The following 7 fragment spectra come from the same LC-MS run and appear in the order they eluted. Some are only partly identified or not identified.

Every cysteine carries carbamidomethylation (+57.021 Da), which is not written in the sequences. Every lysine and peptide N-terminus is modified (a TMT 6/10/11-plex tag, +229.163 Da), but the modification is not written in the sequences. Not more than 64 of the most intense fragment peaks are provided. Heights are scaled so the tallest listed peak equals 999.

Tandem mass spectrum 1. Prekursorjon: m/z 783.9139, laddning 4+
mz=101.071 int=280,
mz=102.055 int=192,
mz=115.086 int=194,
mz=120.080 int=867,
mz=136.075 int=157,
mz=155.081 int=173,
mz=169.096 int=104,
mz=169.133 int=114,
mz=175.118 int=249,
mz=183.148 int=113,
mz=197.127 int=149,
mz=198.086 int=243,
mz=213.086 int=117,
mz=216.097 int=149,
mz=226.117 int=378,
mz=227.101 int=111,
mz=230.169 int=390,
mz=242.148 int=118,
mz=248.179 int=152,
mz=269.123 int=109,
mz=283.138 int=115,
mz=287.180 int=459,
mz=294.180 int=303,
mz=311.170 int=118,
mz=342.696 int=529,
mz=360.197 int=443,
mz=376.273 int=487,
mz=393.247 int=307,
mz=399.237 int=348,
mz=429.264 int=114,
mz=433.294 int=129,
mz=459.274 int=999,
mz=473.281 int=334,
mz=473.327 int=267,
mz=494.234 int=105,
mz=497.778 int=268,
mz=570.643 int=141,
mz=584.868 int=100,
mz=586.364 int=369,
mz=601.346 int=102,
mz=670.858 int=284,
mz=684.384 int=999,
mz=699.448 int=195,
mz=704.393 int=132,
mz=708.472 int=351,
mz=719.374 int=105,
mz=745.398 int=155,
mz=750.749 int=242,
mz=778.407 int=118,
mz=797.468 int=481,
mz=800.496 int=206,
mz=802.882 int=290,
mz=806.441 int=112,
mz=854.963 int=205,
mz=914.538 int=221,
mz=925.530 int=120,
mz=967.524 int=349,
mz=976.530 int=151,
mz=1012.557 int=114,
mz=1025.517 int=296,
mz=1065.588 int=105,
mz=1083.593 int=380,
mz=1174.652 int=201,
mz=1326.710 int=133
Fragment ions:
* 684.384 = b4
* 459.274 = b2
* 797.468 = b5
* 360.197 = y3
* 230.169 = whole tag
* 1083.593 = b8
* 586.364 = y5
* 473.281 = y4
* 393.247 = int. PPVV
* 294.180 = int. PPV
* 1025.517 = y18++
* 101.071 = Imm-Q
* 175.118 = y1
* 914.538 = y8
* 800.496 = y7
* 1174.652 = y10
* 699.448 = y6
* 136.075 = Imm-Y
* 976.530 = y18-H3PO4++
* 925.530 = b6
* 1012.557 = b7
* 1065.588 = b8-H2O
Suggested sequence: TQPQIQSAPPVVSQTS(ph)PYNTLLLGQR (medium, 65%); TQPQIQSAPPVVS(ph)QTSPYNTLLLGQR (very low, 20%); TQPQIQSAPPVVSQT(ph)SPYNTLLLGQR (very low, 10%)
Same sequence; the site is what is uncertain.

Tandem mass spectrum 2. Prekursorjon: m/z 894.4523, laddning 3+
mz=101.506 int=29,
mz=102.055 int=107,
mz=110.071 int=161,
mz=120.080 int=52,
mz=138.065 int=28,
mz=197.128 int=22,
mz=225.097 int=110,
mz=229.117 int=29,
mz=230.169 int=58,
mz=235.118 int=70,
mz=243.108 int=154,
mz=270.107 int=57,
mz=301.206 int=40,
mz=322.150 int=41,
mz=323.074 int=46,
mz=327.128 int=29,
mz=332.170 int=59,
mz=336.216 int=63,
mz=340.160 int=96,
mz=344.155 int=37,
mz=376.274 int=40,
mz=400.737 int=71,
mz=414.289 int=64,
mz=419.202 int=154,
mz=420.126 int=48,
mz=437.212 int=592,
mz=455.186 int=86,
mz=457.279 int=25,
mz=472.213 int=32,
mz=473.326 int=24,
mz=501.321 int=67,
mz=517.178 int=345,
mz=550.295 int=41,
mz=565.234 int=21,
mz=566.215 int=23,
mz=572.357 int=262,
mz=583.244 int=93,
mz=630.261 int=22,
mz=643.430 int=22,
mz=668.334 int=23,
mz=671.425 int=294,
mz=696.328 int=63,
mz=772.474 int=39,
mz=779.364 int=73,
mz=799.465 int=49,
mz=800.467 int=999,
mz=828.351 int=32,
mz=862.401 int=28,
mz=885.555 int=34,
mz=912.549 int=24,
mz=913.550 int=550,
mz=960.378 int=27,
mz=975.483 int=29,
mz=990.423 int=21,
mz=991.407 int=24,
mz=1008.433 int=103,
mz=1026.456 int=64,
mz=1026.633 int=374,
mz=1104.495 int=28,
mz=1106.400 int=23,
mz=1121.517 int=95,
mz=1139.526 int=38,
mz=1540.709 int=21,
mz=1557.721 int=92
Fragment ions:
* 800.467 = b6
* 437.212 = y4
* 913.550 = b7
* 1026.633 = b8
* 671.425 = b5
* 572.357 = b4
* 110.071 = Imm-H
* 243.108 = y2
* 419.202 = y4-H2O
* 225.097 = y2-H2O
* 102.055 = Imm-E
* 340.160 = y3
* 583.244 = int. PGDGQQ
* 1557.721 = y15-H3PO4
* 455.186 = int. PGDGQ
* 779.364 = y15-H3PO4++
* 235.118 = int. PH
* 501.321 = b3
* 414.289 = b2
* 332.170 = int. PPH
* 230.169 = whole tag
* 270.107 = int. PGD
* 322.150 = y3-H2O
* 550.295 = y5
* 301.206 = b1
* 772.474 = a6
* 885.555 = a7
* 828.351 = y15++
* 975.483 = y9-H3PO4
* 229.117 = int. VE
* 327.128 = int. PGDG
* 862.401 = y8-H3PO4
* 960.378 = y8
* 473.326 = a3
* 643.430 = a5
Suggested sequence: ALSAVEILPGDGQQLS(ph)QDLPPHS (high, 98%)
Theoretical neutral mass: 2680.3312 Da; Precursor error: +1.4 ppm

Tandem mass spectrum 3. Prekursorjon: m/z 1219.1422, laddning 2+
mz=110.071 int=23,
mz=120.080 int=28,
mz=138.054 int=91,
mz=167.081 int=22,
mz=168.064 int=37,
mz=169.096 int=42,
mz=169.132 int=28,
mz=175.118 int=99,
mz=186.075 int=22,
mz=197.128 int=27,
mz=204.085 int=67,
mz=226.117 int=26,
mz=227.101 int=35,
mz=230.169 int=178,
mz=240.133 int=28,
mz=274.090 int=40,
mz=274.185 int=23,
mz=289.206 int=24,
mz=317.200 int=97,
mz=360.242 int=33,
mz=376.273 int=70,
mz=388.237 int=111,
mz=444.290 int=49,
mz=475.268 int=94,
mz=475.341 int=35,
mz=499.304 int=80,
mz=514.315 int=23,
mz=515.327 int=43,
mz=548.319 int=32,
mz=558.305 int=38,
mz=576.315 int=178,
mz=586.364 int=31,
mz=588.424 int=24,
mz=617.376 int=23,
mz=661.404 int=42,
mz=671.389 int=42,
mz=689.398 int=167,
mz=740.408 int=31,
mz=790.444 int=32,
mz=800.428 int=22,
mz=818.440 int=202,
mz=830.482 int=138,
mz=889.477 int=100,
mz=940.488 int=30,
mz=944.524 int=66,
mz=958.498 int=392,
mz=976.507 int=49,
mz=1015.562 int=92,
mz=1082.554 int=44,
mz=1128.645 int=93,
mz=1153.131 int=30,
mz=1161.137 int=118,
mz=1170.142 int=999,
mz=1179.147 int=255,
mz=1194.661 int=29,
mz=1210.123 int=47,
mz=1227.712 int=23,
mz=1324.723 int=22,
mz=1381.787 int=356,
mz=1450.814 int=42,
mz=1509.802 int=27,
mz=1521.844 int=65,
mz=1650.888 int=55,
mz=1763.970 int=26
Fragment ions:
* 1170.142 = prec-H3PO4++
* 958.498 = b8-H3PO4
* 1381.787 = y14
* 818.440 = b6
* 230.169 = whole tag
* 576.315 = b4
* 689.398 = b5
* 830.482 = y8
* 388.237 = b2
* 889.477 = b7
* 175.118 = y1
* 317.200 = b1
* 475.268 = b3
* 1128.645 = y11
* 1015.562 = y10
* 944.524 = y9
* 1521.844 = y16-H3PO4
* 1650.888 = y17-H3PO4
* 444.290 = y4
* 1210.123 = prec-H2O++
* 515.327 = y5
* 1450.814 = y15-H3PO4
* 661.404 = a5
* 671.389 = b5-H2O
* 558.305 = b4-H2O
* 360.242 = a2
* 790.444 = a6
* 548.319 = a4
* 586.364 = y6
* 120.080 = Imm-F
* 1509.802 = b14-H3PO4
* 1763.970 = y18-H3PO4
* 289.206 = a1
* 274.185 = y2
* 1227.712 = y12
* 800.428 = b6-H2O
* 1324.723 = b12-H3PO4
Suggested sequence: SASTIEAS(ph)PGVIANPFAAGIVR (high, 99%)
Theoretical neutral mass: 2436.2617 Da; Precursor error: +3.3 ppm

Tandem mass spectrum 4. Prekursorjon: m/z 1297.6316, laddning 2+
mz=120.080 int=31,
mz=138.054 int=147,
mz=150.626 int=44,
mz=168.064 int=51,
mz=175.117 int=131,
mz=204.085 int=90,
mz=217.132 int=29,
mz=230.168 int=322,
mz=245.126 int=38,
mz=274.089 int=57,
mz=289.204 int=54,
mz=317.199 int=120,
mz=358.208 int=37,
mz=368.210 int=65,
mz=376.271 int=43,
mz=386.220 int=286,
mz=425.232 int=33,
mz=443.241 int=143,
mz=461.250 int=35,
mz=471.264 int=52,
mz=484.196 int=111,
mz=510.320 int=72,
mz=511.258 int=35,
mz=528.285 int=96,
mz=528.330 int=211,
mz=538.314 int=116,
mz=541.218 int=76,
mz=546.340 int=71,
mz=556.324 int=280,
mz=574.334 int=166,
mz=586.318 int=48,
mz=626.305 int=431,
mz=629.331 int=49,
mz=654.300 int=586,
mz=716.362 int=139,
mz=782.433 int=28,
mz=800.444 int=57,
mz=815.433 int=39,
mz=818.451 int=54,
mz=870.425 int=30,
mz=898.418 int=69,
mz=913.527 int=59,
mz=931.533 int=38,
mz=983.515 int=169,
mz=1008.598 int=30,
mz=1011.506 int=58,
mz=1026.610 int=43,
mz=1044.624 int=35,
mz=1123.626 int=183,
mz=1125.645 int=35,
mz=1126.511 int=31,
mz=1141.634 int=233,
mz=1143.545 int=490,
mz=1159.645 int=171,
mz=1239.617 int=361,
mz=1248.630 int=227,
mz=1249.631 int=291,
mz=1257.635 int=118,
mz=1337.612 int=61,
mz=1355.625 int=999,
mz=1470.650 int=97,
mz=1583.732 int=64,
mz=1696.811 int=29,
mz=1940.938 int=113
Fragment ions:
* 1355.625 = y13
* 654.300 = b4
* 1143.545 = y11
* 626.305 = a4
* 1239.617 = b9
* 230.168 = whole tag
* 386.220 = b2-H3PO4
* 556.324 = b4-H3PO4
* 1141.634 = b9-H3PO4
* 1248.630 = prec-H3PO4++
* 983.515 = y10
* 443.241 = b3-H3PO4
* 716.362 = y7
* 175.117 = y1
* 317.199 = b1
* 1940.938 = y18
* 484.196 = b2
* 1470.650 = y14
* 528.285 = y5
* 541.218 = b3
* 898.418 = b6
* 1583.732 = y15
* 1337.612 = y13-H2O
* 913.527 = b7-H3PO4
* 1011.506 = b7
* 800.444 = b6-H3PO4
* 289.204 = a1
* 471.264 = y4
* 629.331 = y6
* 586.318 = int. PFLLD
* 1026.610 = b8-H3PO4
* 815.433 = y8
* 245.126 = int. PF
* 358.208 = int. LPF
* 511.258 = y5-NH3
* 1126.511 = y11-NH3
* 120.080 = Imm-F
* 870.425 = a6
* 217.132 = int. PF-CO
* 1696.811 = y16
Suggested sequence: SS(ph)GLPFLLDPDCPAVSTGPAQR (fairly high, 95%)
Theoretical neutral mass: 2593.2450 Da; Precursor error: +1.4 ppm

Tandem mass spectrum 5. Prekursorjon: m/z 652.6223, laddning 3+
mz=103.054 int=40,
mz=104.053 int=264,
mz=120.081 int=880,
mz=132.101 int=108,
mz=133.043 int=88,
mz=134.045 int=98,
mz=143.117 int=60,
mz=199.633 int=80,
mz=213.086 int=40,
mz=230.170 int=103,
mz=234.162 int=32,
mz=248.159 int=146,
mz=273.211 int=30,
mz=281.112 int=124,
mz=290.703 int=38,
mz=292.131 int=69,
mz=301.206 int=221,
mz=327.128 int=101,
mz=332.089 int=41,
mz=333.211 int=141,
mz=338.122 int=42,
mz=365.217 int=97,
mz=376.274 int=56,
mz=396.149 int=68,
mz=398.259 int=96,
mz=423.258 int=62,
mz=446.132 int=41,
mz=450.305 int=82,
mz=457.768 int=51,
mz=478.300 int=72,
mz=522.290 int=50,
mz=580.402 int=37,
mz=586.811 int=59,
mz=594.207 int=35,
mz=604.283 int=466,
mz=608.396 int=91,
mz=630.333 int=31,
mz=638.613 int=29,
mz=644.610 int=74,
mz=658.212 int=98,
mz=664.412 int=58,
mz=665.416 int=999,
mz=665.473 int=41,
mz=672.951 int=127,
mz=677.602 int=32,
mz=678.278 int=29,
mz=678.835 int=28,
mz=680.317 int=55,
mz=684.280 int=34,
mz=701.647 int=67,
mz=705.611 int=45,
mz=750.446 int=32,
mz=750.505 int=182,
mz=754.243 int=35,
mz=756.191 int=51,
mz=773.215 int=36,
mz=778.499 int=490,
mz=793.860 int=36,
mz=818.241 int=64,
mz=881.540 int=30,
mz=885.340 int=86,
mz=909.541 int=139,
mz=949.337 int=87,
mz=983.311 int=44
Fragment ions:
* 665.416 = b5
* 778.499 = b6
* 104.053 = Imm-M
* 301.206 = b1
* 750.505 = a6
* 909.541 = b7
* 132.101 = y1
* 230.170 = whole tag
* 327.128 = int. PDN
* 365.217 = int. PPLG
* 398.259 = b2
* 608.396 = b4
* 133.043 = Imm-C(cam)
* 949.337 = y8-H3PO4
* 478.300 = int. PPLGL
* 292.131 = y2
* 756.191 = int. PDNS(ph)M(ox)D
* 983.311 = y8-CH4SO
* 580.402 = a4
* 881.540 = a7
* 273.211 = a1
Suggested sequence: APPLGLMPDNS(ph)M(ox)DCL (high, 99%)
Theoretical neutral mass: 1954.8443 Da; Precursor error: +0.4 ppm

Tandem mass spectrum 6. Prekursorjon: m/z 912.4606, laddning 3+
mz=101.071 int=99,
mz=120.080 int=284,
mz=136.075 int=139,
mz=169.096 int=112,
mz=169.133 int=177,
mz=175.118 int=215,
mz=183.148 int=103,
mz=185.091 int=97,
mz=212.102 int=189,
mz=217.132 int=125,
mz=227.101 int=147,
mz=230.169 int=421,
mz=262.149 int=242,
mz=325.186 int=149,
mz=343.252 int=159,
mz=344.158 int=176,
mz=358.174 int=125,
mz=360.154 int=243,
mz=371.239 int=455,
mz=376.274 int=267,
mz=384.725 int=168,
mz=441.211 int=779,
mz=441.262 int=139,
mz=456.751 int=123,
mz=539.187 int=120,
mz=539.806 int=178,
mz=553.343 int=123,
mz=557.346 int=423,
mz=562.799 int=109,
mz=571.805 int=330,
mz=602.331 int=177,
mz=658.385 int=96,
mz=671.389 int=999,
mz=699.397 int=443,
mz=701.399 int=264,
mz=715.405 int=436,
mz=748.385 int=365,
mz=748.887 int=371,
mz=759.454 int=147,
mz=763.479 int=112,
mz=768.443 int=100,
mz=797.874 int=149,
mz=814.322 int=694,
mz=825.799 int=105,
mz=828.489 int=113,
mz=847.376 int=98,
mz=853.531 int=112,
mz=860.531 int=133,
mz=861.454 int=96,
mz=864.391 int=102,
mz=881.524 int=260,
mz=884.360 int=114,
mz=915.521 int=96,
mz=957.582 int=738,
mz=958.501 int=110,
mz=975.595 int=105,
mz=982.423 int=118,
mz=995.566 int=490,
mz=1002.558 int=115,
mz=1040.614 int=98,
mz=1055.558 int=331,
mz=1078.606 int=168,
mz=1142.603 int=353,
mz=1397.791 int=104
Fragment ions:
* 671.389 = b4
* 957.582 = y9-H3PO4
* 995.566 = b7
* 371.239 = y3
* 557.346 = b3
* 230.169 = whole tag
* 748.887 = y13-H3PO4++ M+1
* 748.385 = y13-H3PO4++
* 1142.603 = b8
* 1055.558 = y9
* 881.524 = b6
* 175.118 = y1
* 1078.606 = b8-CH4SO
* 343.252 = b1
* 325.186 = int. NPL
* 136.075 = Imm-Y
* 860.531 = y8-H3PO4
* 358.174 = int. PPY
* 553.343 = y5-H3PO4
* 539.187 = int. PPYT(ph)
* 763.479 = y7-H3PO4
* 853.531 = a6
* 958.501 = y8
* 768.443 = b5
* 861.454 = y7
Suggested sequence: LVDNPLNM(ox)PPYT(ph)PPPILS(ph)PVR (medium, 80%); LVDNPLNM(ox)PPY(ph)TPPPILS(ph)PVR (very low, 10%)
Same sequence; the site is what is uncertain.

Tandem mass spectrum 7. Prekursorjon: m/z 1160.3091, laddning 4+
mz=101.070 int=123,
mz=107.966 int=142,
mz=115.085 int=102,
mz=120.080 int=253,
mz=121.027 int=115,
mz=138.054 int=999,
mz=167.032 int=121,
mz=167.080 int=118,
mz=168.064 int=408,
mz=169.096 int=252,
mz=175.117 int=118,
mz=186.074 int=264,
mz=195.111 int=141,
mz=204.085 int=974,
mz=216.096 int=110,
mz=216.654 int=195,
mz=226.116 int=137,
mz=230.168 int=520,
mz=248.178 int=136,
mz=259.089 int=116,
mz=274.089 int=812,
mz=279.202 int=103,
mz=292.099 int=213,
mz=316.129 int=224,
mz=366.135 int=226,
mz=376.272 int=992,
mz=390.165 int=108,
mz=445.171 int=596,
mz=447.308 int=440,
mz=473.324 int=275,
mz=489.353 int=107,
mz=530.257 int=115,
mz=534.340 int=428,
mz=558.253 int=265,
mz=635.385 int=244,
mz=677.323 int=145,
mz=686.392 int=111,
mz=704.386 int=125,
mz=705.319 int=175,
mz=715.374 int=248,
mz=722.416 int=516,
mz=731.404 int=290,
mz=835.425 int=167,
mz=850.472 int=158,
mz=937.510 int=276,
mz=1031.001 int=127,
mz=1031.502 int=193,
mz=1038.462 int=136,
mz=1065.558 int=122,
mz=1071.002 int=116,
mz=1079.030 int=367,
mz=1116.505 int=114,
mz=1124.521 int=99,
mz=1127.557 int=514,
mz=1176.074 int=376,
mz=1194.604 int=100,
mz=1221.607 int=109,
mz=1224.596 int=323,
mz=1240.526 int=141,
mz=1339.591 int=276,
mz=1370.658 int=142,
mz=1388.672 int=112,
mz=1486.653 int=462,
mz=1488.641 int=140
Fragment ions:
* 376.272 = y1
* 445.171 = int. WEE
* 230.168 = whole tag
* 722.416 = y5
* 1127.557 = y18++
* 1486.653 = b11
* 447.308 = y2
* 534.340 = y3
* 1176.074 = y19++
* 1079.030 = y17++
* 1224.596 = y20++
* 1339.591 = b10
* 937.510 = y7
* 558.253 = int. PAM(ox)EI
* 120.080 = Imm-F
* 715.374 = b5-H3PO4
* 635.385 = y4
* 316.129 = int. PAM(ox)
* 705.319 = int. PAM(ox)EIF
* 850.472 = y6
* 1240.526 = b9
* 1038.462 = b7
* 101.070 = Imm-Q
* 1065.558 = y8
* 1388.672 = b11-H3PO4
* 390.165 = int. M(ox)EI
* 1194.604 = y9
Suggested sequence: ESLSS(ph)PQSDVFPAM(ox)EIFPPPPPPVQWEEEQSQSTSAK (low, 55%); ESLS(ph)SPQSDVFPAM(ox)EIFPPPPPPVQWEEEQSQSTSAK (very low, 25%); ES(ph)LSSPQSDVFPAM(ox)EIFPPPPPPVQWEEEQSQSTSAK (very low, 15%)
Same sequence; the site is what is uncertain.

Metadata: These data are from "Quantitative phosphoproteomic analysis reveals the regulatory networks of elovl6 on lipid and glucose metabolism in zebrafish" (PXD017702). Material from Danio rerio was analysed. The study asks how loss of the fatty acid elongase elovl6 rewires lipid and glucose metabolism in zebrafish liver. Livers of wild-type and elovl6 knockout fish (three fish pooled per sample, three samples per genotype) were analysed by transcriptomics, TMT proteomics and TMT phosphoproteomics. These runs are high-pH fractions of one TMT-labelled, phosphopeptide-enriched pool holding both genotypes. Liver lysis in 8 M urea, trypsin digestion, TMT labelling and pooling, high-pH reverse-phase fractionation into 6 fractions, IMAC phosphopeptide enrichment; nanoLC (EASY-nLC 1000) Q Exactive Plus DDA, HCD. Proteins were subjected to digestion with trypsin. Acquisition details: instrument Q Exactive Plus, fragmentation HCD.